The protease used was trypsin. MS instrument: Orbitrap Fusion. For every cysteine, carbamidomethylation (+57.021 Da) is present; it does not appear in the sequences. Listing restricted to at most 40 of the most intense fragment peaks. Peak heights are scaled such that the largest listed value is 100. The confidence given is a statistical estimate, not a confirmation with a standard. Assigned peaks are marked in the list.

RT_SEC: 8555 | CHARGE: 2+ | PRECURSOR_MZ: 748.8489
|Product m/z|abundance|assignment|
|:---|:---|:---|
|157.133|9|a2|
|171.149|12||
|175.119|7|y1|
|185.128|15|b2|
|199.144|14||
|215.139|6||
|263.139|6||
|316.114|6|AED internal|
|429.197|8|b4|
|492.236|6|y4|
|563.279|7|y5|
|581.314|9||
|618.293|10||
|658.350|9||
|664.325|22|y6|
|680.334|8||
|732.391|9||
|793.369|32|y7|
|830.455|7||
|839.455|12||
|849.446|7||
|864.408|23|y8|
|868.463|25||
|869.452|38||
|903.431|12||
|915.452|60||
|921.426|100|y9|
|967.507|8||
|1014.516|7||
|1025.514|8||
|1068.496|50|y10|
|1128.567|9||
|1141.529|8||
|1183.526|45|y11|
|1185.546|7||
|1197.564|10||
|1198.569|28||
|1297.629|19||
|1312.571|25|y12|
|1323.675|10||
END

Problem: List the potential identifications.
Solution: LAEDFGAETAESTR
How sure: 99%
Other contenders: none

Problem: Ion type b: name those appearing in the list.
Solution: b2 and b4.

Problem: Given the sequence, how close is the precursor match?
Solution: With a calculated m/z of 748.8468, the error comes to +2.8 ppm.